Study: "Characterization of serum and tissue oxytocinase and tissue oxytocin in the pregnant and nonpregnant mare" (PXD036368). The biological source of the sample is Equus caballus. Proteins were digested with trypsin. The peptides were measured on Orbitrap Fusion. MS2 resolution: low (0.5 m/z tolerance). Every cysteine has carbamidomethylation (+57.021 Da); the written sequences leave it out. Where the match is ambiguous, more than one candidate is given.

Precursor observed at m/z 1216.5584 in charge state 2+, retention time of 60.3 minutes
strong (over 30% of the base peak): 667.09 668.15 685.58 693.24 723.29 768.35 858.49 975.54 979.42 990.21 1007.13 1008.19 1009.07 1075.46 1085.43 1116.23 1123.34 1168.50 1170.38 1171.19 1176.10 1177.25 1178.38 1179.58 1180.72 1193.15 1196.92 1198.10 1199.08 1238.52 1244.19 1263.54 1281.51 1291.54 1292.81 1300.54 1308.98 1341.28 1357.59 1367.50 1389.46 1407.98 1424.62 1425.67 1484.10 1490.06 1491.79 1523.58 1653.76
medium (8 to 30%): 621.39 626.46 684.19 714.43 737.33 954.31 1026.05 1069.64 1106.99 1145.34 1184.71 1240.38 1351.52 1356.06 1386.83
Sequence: none found
Precursor neutral mass: 2431.102 Da